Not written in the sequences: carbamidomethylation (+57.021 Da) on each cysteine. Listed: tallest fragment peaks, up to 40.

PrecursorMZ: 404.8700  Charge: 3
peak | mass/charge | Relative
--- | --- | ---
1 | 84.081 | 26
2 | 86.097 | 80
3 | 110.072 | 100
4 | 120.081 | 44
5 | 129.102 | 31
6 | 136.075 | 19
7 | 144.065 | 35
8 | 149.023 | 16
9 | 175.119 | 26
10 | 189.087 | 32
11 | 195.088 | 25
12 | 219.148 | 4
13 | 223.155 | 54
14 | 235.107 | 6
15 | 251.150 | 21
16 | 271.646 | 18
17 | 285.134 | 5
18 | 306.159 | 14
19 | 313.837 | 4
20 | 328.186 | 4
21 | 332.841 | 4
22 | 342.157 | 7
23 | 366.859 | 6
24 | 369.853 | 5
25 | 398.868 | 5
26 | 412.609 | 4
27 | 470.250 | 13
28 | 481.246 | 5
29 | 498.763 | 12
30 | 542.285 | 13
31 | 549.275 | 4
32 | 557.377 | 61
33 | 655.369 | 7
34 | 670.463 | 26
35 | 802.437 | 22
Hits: {"DTGHFLHVMR": "almost certain"}
Calculated monoisotopic mass: 1211.5870 Da | Explained intensity: 67% | Bonds covered: 7 of 9 | Protein match: NADH dehydrogenase [ubiquinone] 1 alpha subcomplex subunit 10, mitochondrial (nuo-4, Q21233) | Location: 355-364 | Measured neutral mass: 1211.588 Da | Residues the ladder does not order: D1-T2, H7-V8
Interpreted peaks: {"110.072": "immonium H", "86.097": "immonium L/I", "223.155": "int(LH-CO)", "120.081": "immonium F", "189.087": "a2", "175.119": "y1", "195.088": "int(GH)", "802.437": "y6", "251.150": "int(LH)", "271.646": "y4²⁺", "306.159": "y2", "542.285": "y4", "470.250": "y7²⁺", "498.763": "y8²⁺", "655.369": "y5", "342.157": "int(GHF)", "398.868": "precursor-H2O³⁺", "285.134": "int(HF)", "313.837": "y7³⁺", "332.841": "y8³⁺", "328.186": "y5²⁺"}

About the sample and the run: The sample was sourced from Caenorhabditis elegans. Sample conditions: material: whole worms; extract: tryptic digest of worm lysate. The digestion used trypsin. Acquisition instrument: Q Exactive.